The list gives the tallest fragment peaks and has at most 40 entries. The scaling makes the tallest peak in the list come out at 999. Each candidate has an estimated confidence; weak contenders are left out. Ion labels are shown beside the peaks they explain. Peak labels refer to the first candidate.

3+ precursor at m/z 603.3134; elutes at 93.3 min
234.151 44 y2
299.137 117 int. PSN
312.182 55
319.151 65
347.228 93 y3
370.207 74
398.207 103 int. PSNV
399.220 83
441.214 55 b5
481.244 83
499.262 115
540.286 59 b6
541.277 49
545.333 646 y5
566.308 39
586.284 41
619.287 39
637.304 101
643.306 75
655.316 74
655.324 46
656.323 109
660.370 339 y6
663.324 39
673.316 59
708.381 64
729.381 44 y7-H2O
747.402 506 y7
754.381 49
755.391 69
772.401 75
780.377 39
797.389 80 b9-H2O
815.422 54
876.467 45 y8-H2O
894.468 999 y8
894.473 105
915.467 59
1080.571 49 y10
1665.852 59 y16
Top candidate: AAPSNVTSSVFSDPTISK (0.90)
Modifications: none; Mass error: +10.2 ppm; Share of listed intensity explained: 66%

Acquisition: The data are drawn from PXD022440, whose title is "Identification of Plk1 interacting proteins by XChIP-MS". Source species: Xenopus laevis. Recorded for this sample: material: chromatin immunoprecipitate from sperm nuclei replicated in egg extract; extract: formaldehyde cross-linked chromatin immunoprecipitation, in-gel tryptic digest. Digestion of the proteins employed trypsin. These spectra were measured on TripleTOF 4600.